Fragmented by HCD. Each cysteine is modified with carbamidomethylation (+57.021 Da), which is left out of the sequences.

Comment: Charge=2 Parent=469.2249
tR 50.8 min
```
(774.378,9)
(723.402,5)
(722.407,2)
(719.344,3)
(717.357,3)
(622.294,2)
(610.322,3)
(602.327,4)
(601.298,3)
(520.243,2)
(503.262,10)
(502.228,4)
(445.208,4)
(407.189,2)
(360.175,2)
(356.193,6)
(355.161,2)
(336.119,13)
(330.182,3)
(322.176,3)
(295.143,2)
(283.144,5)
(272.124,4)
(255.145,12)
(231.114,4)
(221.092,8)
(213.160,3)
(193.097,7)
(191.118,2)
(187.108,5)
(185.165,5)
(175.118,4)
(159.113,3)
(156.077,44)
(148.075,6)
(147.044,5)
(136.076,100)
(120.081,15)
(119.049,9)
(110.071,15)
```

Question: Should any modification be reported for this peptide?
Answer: No reportable modification.

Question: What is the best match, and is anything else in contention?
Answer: YGDVFTVH
Posterior probability: 0.99
Other contenders: none found

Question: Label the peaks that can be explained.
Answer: 156.077 y1+, 255.145 y2+, 356.193 y3+, 503.262 y4+, 602.327 y5+, 717.357 y6+, 774.378 y7+, 221.092 b2+, 336.119 b3+, 193.097 a2+, 272.124 internal GDV, 110.071 immonium H, 120.081 immonium F, 136.076 immonium Y

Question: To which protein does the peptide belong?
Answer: Cytochrome P450 2B6 (CYP2B6, P20813), residues 62 to 69.